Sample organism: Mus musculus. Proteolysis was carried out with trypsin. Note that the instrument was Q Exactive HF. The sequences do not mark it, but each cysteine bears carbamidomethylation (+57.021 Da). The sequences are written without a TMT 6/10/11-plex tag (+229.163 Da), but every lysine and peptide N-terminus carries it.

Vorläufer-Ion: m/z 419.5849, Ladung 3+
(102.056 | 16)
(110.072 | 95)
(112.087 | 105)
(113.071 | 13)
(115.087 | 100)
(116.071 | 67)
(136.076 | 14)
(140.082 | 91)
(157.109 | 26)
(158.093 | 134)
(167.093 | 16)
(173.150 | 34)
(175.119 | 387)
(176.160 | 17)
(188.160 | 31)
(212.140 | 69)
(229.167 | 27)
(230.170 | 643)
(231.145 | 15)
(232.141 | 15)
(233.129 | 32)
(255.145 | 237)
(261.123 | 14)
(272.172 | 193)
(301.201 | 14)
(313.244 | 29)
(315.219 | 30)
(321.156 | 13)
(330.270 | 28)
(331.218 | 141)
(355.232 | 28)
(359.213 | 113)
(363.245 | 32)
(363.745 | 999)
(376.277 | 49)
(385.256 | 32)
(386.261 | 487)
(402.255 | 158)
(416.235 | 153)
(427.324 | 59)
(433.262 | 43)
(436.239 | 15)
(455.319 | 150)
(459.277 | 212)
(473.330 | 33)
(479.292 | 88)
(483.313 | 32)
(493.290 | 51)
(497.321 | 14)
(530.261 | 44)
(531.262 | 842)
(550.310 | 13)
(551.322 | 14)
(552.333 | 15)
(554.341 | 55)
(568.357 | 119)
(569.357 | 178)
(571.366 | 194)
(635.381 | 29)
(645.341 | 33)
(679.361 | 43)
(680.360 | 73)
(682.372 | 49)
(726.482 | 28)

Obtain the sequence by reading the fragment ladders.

Precursor m/z 419.5849 at 3+ works out to 1255.733 Da neutral mass.

y series read C-terminus first; origin at water plus a proton (19.018):
y1 175.119: +156.101 = R
y2 272.172: +97.053 = P
y4 726.482: +454.310 = a gap consistent with K(+229.16) + P
From the final y ion to the whole peptide (MH+): 530.26 = a gap consistent with D + W, after taking off the terminal +229.16

Reading from the N-terminal end, the b series starts at a proton (1.007):
b1 359.213: +358.206 = E with the terminal +229.16
b2 416.235: +57.022 = G
b3 531.262: +115.027 = D

Sequence with mass gaps: EGD<gap 454.310>PR.

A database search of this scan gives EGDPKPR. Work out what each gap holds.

Gap 454.310 -> PK(tmt) (454.311)
The whole peptide comes to 1255.729 Da, against 1255.733 measured.

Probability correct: 99%
Peak annotations: 175.119 [y1] | 272.172 [y2] | 315.219 [y3++] | 726.482 [y4] | 363.745 [y4++] | 359.213 [b1] | 416.235 [b2] | 531.262 [b3] | 493.290 [b5++] | 157.109 [y1-H2O] | 158.093 [y1-NH3] | 255.145 [y2-NH3] | 355.232 [y4-NH3++] | 331.218 [a1] | 427.324 [internal PK-CO] | 455.319 [internal PK] | 102.056 [E immonium] | 112.087 [R-NH3 immonium] | 230.170 [intact tag]